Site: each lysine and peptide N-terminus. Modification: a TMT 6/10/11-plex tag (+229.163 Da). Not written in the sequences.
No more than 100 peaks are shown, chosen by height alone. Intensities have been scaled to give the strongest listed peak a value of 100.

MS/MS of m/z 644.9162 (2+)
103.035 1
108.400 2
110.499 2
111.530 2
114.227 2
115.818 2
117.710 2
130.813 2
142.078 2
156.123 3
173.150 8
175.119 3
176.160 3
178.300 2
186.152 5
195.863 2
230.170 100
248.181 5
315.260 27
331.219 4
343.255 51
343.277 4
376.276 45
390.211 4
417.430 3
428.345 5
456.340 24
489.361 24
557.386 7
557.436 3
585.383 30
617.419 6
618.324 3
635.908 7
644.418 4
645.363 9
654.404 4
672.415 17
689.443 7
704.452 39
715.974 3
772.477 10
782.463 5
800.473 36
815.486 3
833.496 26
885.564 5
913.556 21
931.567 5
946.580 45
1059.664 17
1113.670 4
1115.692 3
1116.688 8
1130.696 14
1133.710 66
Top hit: LLESQIK
Match confidence: uncertain
Other possibilities: LLESQLK - uncertain
These differ only by I and L, which have the same mass.
Precursor neutral mass: 1287.818 Da
Fragment ions, assuming the first: 230.170 whole tag, 343.255 b1+, 946.580 y6+, 376.276 y1+, 704.452 y4+, 800.473 b5+, 585.383 b3+, 315.260 a1+, 833.496 y5+, 456.340 b2+, 489.361 y2+, 913.556 b6+, 672.415 b4+, 772.477 a5+, 557.386 a3+, 635.908 precursor-H2O++, 617.419 y3+, 885.564 a6+, 782.463 b5-H2O+, 428.345 a2+, 654.404 b4-H2O+, 644.418 a4+, 815.486 y5-H2O+

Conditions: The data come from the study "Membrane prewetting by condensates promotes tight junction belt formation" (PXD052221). Species sampled: Canis lupus familiaris. Time-resolved APEX2 proximity proteomics of ZO-1 in MDCK-II cells after a calcium switch, to follow how tight junction composition changes during belt assembly. Samples are compared with the calcium-depleted state (time zero) using TMT10plex labelling. Recorded for this sample: strain: MDCK-II. The digest was prepared with trypsin. Instrument of acquisition: Orbitrap Fusion Lumos.